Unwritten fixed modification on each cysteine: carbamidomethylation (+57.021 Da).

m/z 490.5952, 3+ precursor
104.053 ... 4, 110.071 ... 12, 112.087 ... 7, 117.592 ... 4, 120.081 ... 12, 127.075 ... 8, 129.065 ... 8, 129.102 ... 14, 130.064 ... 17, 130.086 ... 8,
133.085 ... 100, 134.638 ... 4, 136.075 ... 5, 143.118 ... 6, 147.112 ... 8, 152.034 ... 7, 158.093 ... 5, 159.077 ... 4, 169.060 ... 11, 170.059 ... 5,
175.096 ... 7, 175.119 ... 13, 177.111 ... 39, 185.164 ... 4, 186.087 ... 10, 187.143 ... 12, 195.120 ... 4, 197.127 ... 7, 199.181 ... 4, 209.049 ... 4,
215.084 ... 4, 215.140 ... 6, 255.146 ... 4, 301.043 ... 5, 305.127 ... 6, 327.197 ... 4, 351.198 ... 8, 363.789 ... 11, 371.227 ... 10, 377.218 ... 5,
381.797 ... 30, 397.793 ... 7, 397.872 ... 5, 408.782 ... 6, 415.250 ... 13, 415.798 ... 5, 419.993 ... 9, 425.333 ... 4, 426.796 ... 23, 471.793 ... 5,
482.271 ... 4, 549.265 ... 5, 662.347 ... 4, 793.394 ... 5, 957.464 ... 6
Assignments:
147.112 y1
377.218 y3
549.265 y5
662.347 y6
957.464 y9
186.087 b2
129.102 y1-H2O
130.086 y1-NH3
169.060 b2-NH3
158.093 a2
104.053 Imm-M
110.071 Imm-H
Best match: GQLTLTGHLGDVMK
Reliability: 90%
Lower-ranked matches: nothing close
Chemical formula: C63H108N18O20S
Theoretical neutral mass: 1468.7708 Da
Error: -4.8 ppm
Protein: Lon protease (lon, A0A0K2GGH6)
Stretches of unproven order: G1-Q2, L3-L5, T6-H8, G10-D11, V12-M13

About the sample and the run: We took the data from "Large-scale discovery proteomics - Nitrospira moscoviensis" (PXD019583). Sample source (organism): Nitrospira moscoviensis. Recorded for this sample: run type: fraction series; strain: M-1; genome: NZ_CP011801.1; material: cells; medium: NOB mineral salts medium with nitrite; setting: membrane bioreactor, steady state; extract: soluble protein fraction, high pH reversed-phase fractionated; fraction: high pH fraction 8. The peptides come from proteins digested with trypsin. Spectrometer: Q Exactive.